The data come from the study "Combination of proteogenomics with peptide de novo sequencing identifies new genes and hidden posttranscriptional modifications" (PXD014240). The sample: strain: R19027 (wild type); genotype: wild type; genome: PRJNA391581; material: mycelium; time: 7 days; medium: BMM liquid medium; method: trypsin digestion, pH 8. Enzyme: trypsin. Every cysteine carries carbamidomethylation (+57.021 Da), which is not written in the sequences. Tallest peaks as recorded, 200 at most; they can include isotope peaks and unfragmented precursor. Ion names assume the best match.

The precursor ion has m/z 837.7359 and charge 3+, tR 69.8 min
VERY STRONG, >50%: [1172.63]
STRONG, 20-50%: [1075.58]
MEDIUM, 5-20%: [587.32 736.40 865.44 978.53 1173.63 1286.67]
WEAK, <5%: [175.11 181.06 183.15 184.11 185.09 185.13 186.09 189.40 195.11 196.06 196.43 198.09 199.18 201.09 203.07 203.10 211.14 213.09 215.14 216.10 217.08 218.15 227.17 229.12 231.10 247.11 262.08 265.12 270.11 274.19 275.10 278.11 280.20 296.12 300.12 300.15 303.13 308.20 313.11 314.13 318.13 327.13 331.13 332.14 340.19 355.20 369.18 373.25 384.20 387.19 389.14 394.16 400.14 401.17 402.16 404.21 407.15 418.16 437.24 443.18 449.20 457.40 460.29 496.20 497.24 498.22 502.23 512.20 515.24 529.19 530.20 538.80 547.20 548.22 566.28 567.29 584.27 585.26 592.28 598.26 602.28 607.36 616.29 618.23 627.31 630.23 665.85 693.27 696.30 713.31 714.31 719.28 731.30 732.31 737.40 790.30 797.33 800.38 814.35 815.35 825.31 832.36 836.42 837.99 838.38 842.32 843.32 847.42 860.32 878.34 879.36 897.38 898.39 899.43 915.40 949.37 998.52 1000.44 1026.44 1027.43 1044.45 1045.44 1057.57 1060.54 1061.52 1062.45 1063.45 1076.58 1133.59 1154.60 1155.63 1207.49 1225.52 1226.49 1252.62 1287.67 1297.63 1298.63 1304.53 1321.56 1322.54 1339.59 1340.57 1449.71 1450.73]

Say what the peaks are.
274.19 [y2 +VR]; 373.25 [y3 +V]; 460.29 [y4 +S]; 607.36 [y5 +F]; 736.40 [y6 +E]; 865.44 [y7 +E]; 978.53 [y8 +I]; 1075.58 [y9 +P]; 1172.63 [y10 +P]; 1286.67 [y11 +N]; 1449.71 [y12 +Y]; 185.13 [b2 +AI]; 300.15 [b3 +D]; 387.19 [b4 +S]; 515.24 [b5 +Q]; 602.28 [b6 +S]; 832.36 [b8 +ET]; 1062.45 [b10 +TE]; 1225.52 [b11 +Y]; 847.42 [y7-H2O]; 1057.57 [y9-H2O]; 369.18 [b4-H2O]; 497.24 [b5-H2O]; 498.22 [b5-NH3]; 584.27 [b6-H2O]; 585.26 [b6-NH3]; 713.31 [b7-H2O]; 814.35 [b8-H2O]; 915.40 [b9-H2O]; 1044.45 [b10-H2O]; 1321.56 [b12-H2O]; 1322.54 [b12-NH3]; 183.15 [internal PI-CO]; 185.09 [internal TT-H2O]; 195.11 [internal PP]; 203.07 [internal DS]; 203.10 [internal TT]; 211.14 [internal PI]; 213.09 [internal ET-H2O]; 216.10 [internal SQ]; 217.08 [internal SE]; 229.12 [internal ID]; 231.10 [internal ET]; 278.11 [internal YN]; 300.12 [internal SET-H2O]; 303.13 [internal SQS]; 308.20 [internal PPI]; 313.11 [internal DSQ-H2O]; 314.13 [internal ETT-H2O]; 318.13 [internal SET]; 331.13 [internal DSQ]; 332.14 [internal ETT]; 340.19 [internal PIE]; 389.14 [internal EYN-H2O]; 394.16 [internal TEY]; 407.15 [internal EYN]; 418.16 [internal DSQS]; 437.24 [internal PPIE]; 566.28 [internal PPIEE]; 714.31 [b7-H2O 13C]; 737.40 [y6 13C]; 815.35 [b8-H2O 13C]; 1063.45 [b10 13C]; 1076.58 [y9 13C]; 1173.63 [y10 13C]; 1287.67 [y11 13C]; 1450.73 [y12 13C]

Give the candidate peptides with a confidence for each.
AIDSQSETTEYNPPIEEFSVVR, confident

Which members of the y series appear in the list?
y2, y3, y4, y5, y6, y7, y8, y9, y10, y11 and y12.